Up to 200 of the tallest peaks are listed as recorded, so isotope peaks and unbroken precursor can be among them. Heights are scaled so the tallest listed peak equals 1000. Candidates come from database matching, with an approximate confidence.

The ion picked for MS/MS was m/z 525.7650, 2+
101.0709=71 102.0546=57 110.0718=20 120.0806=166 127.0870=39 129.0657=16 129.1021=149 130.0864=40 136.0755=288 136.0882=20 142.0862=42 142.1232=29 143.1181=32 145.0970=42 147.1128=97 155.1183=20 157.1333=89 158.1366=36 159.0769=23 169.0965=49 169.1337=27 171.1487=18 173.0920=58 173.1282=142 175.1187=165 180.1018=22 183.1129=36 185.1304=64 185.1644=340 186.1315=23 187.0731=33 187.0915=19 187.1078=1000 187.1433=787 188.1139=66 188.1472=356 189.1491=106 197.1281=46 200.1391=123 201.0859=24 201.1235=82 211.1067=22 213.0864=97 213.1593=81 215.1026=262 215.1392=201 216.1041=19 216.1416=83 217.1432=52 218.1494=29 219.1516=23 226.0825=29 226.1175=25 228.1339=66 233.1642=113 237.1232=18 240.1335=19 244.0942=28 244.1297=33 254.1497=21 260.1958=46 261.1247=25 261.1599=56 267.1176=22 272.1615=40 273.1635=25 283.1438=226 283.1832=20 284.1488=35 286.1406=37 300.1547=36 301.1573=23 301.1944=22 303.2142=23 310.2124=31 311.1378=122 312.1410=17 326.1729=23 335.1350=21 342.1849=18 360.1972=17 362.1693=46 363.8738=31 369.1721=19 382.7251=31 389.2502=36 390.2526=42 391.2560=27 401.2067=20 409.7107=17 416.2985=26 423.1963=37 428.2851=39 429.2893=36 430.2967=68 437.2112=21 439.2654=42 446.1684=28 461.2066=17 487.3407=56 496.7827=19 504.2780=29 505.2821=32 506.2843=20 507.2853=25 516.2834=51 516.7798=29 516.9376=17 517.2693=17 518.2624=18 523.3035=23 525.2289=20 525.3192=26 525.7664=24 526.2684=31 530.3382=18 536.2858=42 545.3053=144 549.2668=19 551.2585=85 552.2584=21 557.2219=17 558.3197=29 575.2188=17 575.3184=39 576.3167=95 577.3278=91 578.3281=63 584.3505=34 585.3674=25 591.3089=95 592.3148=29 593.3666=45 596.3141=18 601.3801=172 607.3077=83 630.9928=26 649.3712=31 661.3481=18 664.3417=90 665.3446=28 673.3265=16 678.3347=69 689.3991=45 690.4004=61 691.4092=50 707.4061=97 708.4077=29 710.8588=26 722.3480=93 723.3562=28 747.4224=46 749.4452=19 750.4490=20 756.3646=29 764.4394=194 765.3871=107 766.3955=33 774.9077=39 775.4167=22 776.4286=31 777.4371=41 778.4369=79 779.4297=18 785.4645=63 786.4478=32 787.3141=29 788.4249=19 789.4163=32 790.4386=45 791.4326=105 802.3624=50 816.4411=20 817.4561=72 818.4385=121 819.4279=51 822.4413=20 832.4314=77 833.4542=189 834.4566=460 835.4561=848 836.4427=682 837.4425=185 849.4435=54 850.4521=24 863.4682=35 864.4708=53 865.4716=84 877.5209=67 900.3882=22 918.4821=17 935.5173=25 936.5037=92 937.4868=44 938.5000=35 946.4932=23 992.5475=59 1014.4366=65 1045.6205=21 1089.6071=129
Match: DVATLNFDR, probability 95%
Formula: C45H71N13O16
Calculated mass: 1049.5142 Da
Mass error: +1.2 ppm
Intensity explained: 15%
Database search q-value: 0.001
From protein: Methylmalonyl-CoA mutase small subunit (mutA, A0A414LG78)
Protein positions: 471-479
Observed mass: 1049.515 Da
Order not shown by the fragments: D1-V2, F7-D8
Ion assignments:
120.0806 → imm(F)
175.1187 → y(1)
187.1078 → a(2)
215.1026 → b(2)
216.1041 → b(2) M+1
254.1497 → int VAT-H2O
272.1615 → int VAT
286.1406 → b(3)
369.1721 → b(4)-H2O
409.7107 → y(7)-H2O^2
437.2112 → y(3)
525.7664 → parent^2
526.2684 → parent^2 M+1
551.2585 → y(4)
552.2584 → y(4) M+1
664.3417 → y(5)
665.3446 → y(5) M+1
765.3871 → y(6)
766.3955 → y(6) M+1
Likely co-fragmented peptide: VINLDKDSEPDIYNAIKR (4+, m/z 526.53): b(2) 213.1593, y(2) 303.2142, y(3) 416.2985, y(5) 601.3801, y(6) 764.4394, y(7) 877.5209, y(8) 992.5475, y(9) 1089.6071

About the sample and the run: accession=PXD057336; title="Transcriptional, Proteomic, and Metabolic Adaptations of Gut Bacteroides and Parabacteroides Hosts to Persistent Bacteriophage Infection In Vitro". enzyme=trypsin. The fragmentation method was HCD, and the measurements were made on Orbitrap Exploris 480.